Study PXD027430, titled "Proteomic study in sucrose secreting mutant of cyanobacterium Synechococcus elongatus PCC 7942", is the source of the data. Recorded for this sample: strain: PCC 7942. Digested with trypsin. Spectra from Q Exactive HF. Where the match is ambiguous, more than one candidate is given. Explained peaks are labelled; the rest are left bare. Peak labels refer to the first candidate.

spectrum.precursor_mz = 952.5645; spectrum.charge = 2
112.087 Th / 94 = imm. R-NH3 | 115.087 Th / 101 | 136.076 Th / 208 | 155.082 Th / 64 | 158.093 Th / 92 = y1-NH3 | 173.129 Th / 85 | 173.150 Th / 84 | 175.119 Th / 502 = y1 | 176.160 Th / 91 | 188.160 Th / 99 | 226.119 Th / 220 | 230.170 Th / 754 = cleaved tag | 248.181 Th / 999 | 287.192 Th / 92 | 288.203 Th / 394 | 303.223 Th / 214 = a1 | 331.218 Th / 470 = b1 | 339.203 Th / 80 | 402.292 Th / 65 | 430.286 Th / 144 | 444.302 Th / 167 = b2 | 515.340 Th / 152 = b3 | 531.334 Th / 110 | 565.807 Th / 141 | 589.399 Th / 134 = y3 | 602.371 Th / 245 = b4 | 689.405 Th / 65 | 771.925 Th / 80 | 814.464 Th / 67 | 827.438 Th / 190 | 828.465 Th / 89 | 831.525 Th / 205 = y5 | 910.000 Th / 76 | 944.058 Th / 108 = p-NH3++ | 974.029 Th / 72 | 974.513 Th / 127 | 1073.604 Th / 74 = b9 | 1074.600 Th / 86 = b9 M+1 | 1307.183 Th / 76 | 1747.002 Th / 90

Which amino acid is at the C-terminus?
R (arginine).

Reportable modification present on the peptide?
Yes. Modification(s): a TMT 6/10/11-plex tag on the N-terminus and a TMT 6/10/11-plex tag on K13.

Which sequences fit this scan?
[TMT6plex]-TLASLTAADLEGK[TMT6plex]R - very strong, 99%

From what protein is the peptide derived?
Phosphoglycerate kinase (pgk, Q31P73), residues 5 to 18; the same sequence is also encoded elsewhere (other genes: 1).